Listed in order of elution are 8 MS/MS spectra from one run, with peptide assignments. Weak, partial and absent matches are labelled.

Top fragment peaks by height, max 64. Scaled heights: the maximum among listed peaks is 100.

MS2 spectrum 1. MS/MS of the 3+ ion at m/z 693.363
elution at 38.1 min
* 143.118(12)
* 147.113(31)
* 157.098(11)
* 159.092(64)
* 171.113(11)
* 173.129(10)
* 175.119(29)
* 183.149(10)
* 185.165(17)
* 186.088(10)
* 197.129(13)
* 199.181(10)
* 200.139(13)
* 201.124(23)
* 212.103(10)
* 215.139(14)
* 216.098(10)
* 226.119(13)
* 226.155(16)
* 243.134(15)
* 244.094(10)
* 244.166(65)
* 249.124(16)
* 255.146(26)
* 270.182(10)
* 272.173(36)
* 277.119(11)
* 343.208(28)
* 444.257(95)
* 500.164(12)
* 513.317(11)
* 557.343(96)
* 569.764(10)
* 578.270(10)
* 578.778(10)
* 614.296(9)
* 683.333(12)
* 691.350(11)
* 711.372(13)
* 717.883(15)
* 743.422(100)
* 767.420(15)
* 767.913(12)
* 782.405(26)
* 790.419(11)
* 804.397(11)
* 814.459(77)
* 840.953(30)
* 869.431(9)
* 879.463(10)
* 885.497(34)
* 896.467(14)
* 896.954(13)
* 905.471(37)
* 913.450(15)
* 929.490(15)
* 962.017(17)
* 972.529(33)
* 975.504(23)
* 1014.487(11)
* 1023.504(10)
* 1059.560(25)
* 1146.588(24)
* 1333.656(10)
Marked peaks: 175.12 = y1 +R, 272.17 = y2 +P, 343.21 = y3 +A, 444.26 = y4 +T, 557.34 = y5 +L, 743.42 = y6 +W, 814.46 = y7 +A, 885.50 = y8 +A, 972.53 = y9 +S, 1059.56 = y10 +S, 1146.59 = y11 +S, 216.10 = b2 +QS, 1333.66 = b14, 255.15 = y2-NH3, 711.37 = b7-NH3, 782.41 = b8-NH3, 913.45 = b9-NH3, 143.12 = int VA-CO, 171.11 = int VA, 197.13 = int LT-H2O, 215.14 = int LT, 159.09 = imm(W)
Leading candidate: QSN(+0.98)GKIVAMSSSAAWLTAPR isolated at M+2
Estimated confidence: 90%
PTMs: deamidation on N3; Chemical formula: C89H146N26O29S; Share of listed intensity explained: 56%; Residues whose order the peaks leave open: Q1-S2, N3-M9

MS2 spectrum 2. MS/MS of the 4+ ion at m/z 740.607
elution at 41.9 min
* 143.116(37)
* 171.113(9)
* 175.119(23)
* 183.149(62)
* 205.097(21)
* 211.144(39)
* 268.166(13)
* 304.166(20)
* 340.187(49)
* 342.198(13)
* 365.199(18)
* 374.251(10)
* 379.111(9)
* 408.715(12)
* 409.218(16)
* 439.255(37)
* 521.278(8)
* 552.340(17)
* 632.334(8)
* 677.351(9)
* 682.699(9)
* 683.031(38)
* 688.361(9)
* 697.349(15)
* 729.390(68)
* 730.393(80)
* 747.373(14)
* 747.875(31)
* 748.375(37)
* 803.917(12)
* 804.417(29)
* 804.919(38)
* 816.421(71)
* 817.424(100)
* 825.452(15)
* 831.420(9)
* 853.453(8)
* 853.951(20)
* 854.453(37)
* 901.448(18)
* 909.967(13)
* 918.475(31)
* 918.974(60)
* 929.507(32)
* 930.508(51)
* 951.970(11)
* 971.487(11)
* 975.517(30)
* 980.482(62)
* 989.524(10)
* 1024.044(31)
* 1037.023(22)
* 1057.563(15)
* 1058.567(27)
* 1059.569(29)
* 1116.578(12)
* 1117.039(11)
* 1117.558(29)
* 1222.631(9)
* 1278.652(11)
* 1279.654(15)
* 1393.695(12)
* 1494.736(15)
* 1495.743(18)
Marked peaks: nothing assigned
Leading candidate: unassigned

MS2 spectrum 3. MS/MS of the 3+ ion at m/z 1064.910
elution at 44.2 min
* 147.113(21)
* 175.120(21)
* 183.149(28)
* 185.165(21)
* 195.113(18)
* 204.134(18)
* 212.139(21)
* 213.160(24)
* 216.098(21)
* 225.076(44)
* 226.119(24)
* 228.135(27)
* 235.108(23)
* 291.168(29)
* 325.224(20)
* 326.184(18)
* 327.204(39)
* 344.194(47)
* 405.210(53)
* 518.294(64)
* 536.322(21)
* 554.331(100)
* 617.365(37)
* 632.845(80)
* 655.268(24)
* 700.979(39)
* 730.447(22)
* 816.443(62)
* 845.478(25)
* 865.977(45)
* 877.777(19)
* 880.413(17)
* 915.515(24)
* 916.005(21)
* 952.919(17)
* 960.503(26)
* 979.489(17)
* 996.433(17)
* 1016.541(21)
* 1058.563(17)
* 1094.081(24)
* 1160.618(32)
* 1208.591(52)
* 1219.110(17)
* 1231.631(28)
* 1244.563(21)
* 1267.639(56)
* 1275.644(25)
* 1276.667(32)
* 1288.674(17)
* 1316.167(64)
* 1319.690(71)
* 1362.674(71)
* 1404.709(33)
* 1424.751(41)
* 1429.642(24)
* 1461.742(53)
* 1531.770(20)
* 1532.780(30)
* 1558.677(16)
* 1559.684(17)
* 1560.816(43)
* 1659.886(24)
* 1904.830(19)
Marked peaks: 147.11 = y1 +K, 204.13 = y2 +G, 291.17 = y3 +S, 405.21 = y4 +N, 518.29 = y5 +L, 617.37 = y6 +V, 730.45 = y7 +I, 845.48 = y8 +D, 960.50 = y9 +D, 1160.62 = y11 +SL, 1275.64 = y12 +D, 1362.67 = y13 +S, 1461.74 = y14 +V, 1560.82 = y15 +V, 1659.89 = y16 +V, 1319.69 = y25++, 1424.75 = y27++ +PI, 344.19 = b3 +KSQ, 554.33 = b5 +PI, 1208.59 = b11, 1404.71 = b13 +PV, 816.44 = b15++ +KV, 865.98 = b16++ +V, 915.52 = b17++ +V, 1016.54 = b19++ +SD, 1231.63 = b23++, 326.18 = b3-H2O, 536.32 = b5-H2O, 1058.56 = precursor-H2O+++, 185.17 = int IV-CO, 213.16 = int IV, 216.10 = int SQ, 226.12 = int QP, 228.14 = int LN, 325.22 = int PVK, 327.20 = int VLN, 655.27 = int PAENNE
Leading candidate: KSQPIPAENNEPVKVVVSDSLDDIVLNSGK isolated at M+1
Estimated confidence: 99%
PTMs: none; Chemical formula: C138H231N37O49; Share of listed intensity explained: 64%; Residues whose order the peaks leave open: K1-Q3, P4-I5, P6-E11, P12-V13, S20-L21

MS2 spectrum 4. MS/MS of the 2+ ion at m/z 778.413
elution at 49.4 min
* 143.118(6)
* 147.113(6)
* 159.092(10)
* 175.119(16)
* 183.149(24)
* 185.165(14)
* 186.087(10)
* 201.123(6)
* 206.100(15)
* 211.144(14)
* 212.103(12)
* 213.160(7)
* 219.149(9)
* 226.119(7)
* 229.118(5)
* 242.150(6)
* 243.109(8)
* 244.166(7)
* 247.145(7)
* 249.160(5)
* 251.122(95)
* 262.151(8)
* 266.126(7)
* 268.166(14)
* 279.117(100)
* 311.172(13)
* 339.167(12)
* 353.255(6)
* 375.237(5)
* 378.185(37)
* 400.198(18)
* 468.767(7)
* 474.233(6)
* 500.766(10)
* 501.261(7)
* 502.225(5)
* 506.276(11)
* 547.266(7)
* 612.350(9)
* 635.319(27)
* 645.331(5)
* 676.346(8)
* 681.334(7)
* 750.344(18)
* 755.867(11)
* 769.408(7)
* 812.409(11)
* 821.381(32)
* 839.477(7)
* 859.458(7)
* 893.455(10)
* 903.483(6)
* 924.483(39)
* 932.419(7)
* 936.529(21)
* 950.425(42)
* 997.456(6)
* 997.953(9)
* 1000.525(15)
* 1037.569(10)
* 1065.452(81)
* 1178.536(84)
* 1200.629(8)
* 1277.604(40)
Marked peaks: 147.11 = y1 +K, 244.17 = y2 +P, 924.48 = y8, 1037.57 = y9 +L, 1200.63 = y10 +Y, 186.09 = b2 +QG, 243.11 = b3 +G, 339.17 = b4-NH3, 502.23 = b5-NH3, 769.41 = precursor-H2O++
Leading candidate: QGGLYLPTFFTSPK
Estimated confidence: 75%

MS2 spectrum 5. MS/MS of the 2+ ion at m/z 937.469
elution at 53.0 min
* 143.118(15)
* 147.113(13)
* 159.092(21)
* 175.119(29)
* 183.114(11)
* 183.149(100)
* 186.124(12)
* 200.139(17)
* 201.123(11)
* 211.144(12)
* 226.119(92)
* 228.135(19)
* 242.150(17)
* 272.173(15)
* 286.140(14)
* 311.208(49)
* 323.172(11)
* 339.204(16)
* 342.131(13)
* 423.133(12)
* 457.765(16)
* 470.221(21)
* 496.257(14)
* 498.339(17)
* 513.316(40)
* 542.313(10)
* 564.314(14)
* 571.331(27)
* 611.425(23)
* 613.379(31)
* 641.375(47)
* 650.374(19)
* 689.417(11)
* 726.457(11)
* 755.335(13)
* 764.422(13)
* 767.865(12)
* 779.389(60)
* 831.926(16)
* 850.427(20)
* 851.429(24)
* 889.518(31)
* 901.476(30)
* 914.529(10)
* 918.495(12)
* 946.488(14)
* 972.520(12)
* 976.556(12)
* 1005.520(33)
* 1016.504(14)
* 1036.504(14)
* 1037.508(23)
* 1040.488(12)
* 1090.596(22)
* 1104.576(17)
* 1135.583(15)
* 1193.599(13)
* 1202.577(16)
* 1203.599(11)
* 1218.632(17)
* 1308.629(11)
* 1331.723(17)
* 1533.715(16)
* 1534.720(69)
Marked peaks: 147.11 = y1 +K, 496.26 = y3 +WY, 779.39 = y5 +PW, 850.43 = y6 +A, 1036.50 = y7 +W, 1135.58 = y8 +V, 1533.72 = y12, 226.12 = b3 +AGP, 339.20 = b4 +I, 311.21 = a4, 159.09 = imm(W), 851.43 = y6 iso1, 1037.51 = y7 iso1, 1534.72 = y12 iso1
Leading candidate: AGPIPEDGVWAPWWYK isolated at M+2
Estimated confidence: 99%
PTMs: none; Chemical formula: C93H122N20O22; Share of listed intensity explained: 32%; Residues whose order the peaks leave open: A1-P3, P5-G8, P12-W13, W14-Y15

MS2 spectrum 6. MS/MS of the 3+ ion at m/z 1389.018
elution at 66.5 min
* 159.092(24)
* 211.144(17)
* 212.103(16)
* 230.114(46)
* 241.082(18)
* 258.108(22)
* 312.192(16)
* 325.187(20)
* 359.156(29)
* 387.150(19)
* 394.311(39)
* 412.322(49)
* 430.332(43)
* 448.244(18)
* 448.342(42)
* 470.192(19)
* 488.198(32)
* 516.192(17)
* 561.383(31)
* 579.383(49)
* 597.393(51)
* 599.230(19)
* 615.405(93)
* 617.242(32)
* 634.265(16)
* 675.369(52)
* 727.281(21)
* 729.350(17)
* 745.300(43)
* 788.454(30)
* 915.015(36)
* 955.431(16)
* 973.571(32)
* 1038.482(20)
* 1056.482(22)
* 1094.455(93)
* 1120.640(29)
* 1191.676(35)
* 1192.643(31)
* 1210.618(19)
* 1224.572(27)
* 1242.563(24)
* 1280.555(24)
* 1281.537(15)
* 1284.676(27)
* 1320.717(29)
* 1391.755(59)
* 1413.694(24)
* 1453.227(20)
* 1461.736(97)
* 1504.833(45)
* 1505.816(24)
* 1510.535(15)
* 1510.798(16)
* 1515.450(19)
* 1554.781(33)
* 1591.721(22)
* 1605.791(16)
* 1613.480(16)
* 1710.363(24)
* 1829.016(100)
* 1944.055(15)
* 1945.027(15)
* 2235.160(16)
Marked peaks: 448.24 = y4, 675.37 = y6 +NI, 788.45 = y7 +I, 1192.64 = y10 +AFK(+58.01), 1505.82 = y13 +IAE, 1945.03 = y17, 1413.69 = y26++, 1605.79 = y29++ +TWP, 230.11 = b2 +TQ, 359.16 = b3 +E, 488.20 = b4 +E, 617.24 = b5 +E, 745.30 = b6 +Q, 955.43 = b8 +PL, 1056.48 = b9 +T, 1242.56 = b10 +W, 1453.23 = y27-H2O++, 212.10 = b2-H2O, 470.19 = b4-H2O, 599.23 = b5-H2O, 727.28 = b6-H2O, 1038.48 = b9-H2O, 312.19 = int PLT, 325.19 = int PNI, 387.15 = int QEE, 516.19 = int QEEE, 159.09 = imm(W)
Leading candidate: TQEEEQPLTWPSGNNAFSGFDPNIIAEAFK(+58.01)INIETAK
Estimated confidence: 40%

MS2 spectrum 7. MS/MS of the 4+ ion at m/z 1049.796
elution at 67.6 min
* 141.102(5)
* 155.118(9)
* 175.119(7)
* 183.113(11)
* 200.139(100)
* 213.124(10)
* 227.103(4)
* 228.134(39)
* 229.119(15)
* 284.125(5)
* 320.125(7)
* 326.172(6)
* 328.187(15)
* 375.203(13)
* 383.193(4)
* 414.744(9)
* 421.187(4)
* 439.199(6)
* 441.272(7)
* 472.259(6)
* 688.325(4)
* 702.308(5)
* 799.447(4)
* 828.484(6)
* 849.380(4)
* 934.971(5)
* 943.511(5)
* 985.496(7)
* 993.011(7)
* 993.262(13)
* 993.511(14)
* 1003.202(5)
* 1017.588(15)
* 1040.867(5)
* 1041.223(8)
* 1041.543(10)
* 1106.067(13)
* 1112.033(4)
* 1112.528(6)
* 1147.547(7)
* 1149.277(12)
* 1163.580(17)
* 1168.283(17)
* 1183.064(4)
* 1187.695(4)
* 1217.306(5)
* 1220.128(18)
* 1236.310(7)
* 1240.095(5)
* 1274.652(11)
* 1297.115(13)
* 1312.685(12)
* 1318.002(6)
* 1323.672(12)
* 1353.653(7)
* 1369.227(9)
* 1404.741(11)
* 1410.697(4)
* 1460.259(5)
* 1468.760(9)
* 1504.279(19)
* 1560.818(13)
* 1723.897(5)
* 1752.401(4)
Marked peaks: 175.12 = y1 +R, 828.48 = y7, 414.74 = y7++, 943.51 = y8 +D, 472.26 = y8++, 934.97 = y16++, 985.50 = y17++ +T, 1106.07 = y19++ +LQ, 1163.58 = y20++ +D, 1220.13 = y21++ +I, 1041.22 = y27+++, 1723.90 = y30++ +PEV, 1752.40 = y31++ +G, 1274.65 = y34+++ +NGF, 1323.67 = y35+++ +F, 993.01 = y35++++, 228.13 = b2 +NI, 375.20 = b3 +F, 993.51 = b18++, 1410.70 = y12-H2O, 1460.26 = y25-H2O++, 1041.54 = b19-NH3++, 1560.82 = b28-H2O++, 200.14 = a2, 227.10 = int PE, 229.12 = int EV, 284.13 = int GPE, 326.17 = int PEV, 383.19 = int GPEV, 993.26 = y35++++ iso1
Leading candidate: NIFNGFGPEVIAQALK(+58.01)IDLQTAQQLQNQDDNRGNIVR
Estimated confidence: 35%

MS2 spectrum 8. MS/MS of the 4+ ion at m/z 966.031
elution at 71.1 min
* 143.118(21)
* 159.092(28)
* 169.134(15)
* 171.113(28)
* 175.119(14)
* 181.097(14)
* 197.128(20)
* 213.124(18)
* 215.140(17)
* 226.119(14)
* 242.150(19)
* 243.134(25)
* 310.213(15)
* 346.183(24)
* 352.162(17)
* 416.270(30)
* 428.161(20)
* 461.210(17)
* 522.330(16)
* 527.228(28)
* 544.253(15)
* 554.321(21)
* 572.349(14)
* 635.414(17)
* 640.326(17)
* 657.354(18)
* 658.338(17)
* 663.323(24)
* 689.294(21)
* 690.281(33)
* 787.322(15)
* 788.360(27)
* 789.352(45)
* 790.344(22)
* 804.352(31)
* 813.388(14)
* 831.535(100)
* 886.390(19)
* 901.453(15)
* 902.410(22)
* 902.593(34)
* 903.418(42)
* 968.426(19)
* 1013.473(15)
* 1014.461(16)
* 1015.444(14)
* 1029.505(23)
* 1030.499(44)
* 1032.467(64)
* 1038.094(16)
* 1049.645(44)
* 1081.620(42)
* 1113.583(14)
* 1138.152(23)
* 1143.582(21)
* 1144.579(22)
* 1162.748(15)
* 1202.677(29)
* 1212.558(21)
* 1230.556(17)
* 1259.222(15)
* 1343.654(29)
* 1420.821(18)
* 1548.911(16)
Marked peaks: 522.33 = y4, 635.41 = y5 +L, 831.54 = y7 +PV, 416.27 = y7++, 1049.65 = y9 +FA, 1420.82 = y12 +EEL, 1548.91 = y13 +K, 1038.09 = y19++, 1081.62 = y20++ +S, 1138.15 = y21++ +I, 1202.68 = y22++ +E, 1259.22 = y23++ +I, 171.11 = b2 +AV, 804.35 = b8, 903.42 = b9 +V, 1032.47 = b10 +E, 1230.56 = b12 +PT, 1343.65 = b13 +I, 787.32 = b8-NH3, 886.39 = b9-NH3, 1014.46 = b10-H2O, 1015.44 = b10-NH3, 1212.56 = b12-H2O, 143.12 = a2, 169.13 = int PV-CO, 197.13 = int PV, 215.14 = int TI, 242.15 = int AAV, 243.13 = int IE, 310.21 = int PVL, 554.32 = int PTIIE, 572.35 = int PVLYV
Leading candidate: AVEGEGNFVEPTIIEISADAAVVKEELFAPVLYVLK isolated at M+1
Estimated confidence: 90%
PTMs: none; Chemical formula: C179H283N39O55; Share of listed intensity explained: 55%; Residues whose order the peaks leave open: A1-V2, E3-F8, P11-T12, A18-V23, E25-L27, F28-A29, P30-V31, Y33-K36

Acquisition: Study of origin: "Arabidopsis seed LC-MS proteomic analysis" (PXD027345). The sample analysed here came from Arabidopsis thaliana. Sample details: strain: Columbia-0; material: germinating seeds; genotype: wild type; extract: total protein, chloroform/methanol precipitation, tryptic digest. Proteolysis was carried out with trypsin. The instrument in this experiment was Q Exactive HF; ions were fragmented by HCD.